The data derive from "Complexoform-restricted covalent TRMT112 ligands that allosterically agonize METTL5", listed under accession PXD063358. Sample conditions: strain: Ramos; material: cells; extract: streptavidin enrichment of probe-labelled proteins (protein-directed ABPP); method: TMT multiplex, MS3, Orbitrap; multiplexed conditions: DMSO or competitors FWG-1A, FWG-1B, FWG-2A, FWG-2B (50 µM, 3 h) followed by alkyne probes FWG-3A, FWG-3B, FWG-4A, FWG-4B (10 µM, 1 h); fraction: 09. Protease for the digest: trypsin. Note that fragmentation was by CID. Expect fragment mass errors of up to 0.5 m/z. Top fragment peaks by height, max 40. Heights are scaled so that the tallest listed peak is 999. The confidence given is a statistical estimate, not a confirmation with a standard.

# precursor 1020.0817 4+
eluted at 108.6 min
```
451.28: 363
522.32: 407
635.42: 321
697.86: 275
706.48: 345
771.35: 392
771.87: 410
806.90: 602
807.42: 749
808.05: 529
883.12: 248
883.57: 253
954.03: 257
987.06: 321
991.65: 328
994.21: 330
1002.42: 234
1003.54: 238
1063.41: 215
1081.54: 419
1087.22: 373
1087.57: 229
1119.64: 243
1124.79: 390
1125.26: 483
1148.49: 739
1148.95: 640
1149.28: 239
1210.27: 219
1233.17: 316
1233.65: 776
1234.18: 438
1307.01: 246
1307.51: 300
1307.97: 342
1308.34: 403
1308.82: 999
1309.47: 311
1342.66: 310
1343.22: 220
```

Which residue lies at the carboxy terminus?
The residue is lysine (K).

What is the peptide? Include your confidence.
{"(+304.21)-K(+304.21)LGNNC(+57.02)VFAPADVTSEK(+304.21)DVQTALALAK(+304.21)": "99%"}

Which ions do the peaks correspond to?
451.28 (y1 +K(+304.21)), 522.32 (y2 +A), 635.42 (y3 +L), 706.48 (y4 +A), 991.65 (y7 +TAL), 1119.64 (y8 +Q), 883.57 (y11²⁺ +K(+304.21)DV), 1233.65 (y18²⁺), 1342.66 (y20²⁺ +FA), 697.86 (b7²⁺), 771.35 (b8²⁺ +F), 807.42 (b9²⁺ +A), 954.03 (b18³⁺), 987.06 (b19³⁺ +V), 1063.41 (b21³⁺ +QT), 1087.22 (b22³⁺ +A), 1124.79 (b23³⁺ +L)

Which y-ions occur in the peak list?
y1, y2, y3, y4, y7, y8, y11, y18 and y20.

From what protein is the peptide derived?
3-hydroxyacyl-CoA dehydrogenase type-2 (HSD17B10, Q99714), residues 53 to 79.